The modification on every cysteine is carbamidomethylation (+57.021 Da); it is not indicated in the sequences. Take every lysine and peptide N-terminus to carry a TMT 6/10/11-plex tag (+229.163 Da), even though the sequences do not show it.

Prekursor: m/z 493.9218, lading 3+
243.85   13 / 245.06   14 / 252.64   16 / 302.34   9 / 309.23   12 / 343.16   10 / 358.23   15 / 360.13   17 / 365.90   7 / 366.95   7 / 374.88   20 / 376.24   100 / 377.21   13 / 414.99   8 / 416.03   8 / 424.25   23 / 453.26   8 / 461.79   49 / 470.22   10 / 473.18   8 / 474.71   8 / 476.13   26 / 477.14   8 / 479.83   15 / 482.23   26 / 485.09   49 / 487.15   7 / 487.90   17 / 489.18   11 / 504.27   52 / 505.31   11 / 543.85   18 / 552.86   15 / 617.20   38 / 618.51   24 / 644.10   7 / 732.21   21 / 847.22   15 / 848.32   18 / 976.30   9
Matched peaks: 376.24 (y1 +K) | 504.27 (y2 +Q) | 252.64 (y2^2+) | 374.88 (y4^2+ +DE) | 489.18 (b2 +QM) | 617.20 (b3 +Q) | 732.21 (b4 +D) | 847.22 (b5 +D) | 424.25 (b5^2+) | 976.30 (b6 +E) | 365.90 (y4-H2O^2+) | 414.99 (b5-H2O^2+) | 479.83 (b6-H2O^2+) | 543.85 (b7-H2O^2+) | 358.23 (b1 or y1-H2O) | 552.86 (b7^2+ or y7-H2O^2+) | 377.21 (y1 iso1) | 505.31 (y2 iso1)
Proposed peptide: QMQDDEQK
How sure: 99%
Alternatives: none in contention
PTMs: only the fixed ones
Chemical formula: C55[13C]8H104N14[15N]2O22S
Error: -0.3 ppm
Intensity explained: 53%
Backbone bonds with an ion: 6 of 7
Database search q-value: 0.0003
Precursor neutral mass: 1478.744 Da
Order not fixed by the main ion series: Q1-M2

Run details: The biological material was derived from Homo sapiens. Doxycycline-induced AT1R-APEX cells, biotin-phenol/H2O2 labeling, TCA precipitation, streptavidin enrichment, LysC/trypsin on-bead digestion, SL-TMT labeling and pooling, Sep-Pak C18; Orbitrap Fusion / Fusion Lumos LC-MS/MS. Sample conditions: material: cells (streptavidin-enriched proximity-labeled proteins); genotype: doxycycline-inducible AT1R-APEX overexpression; extract: biotin-streptavidin enrichment; method: TMT multiplexed labeling, Orbitrap. Peptides were produced with trypsin as the protease. Fragmentation method: CID. Fragments were measured at unit resolution, so match them within 0.5 m/z.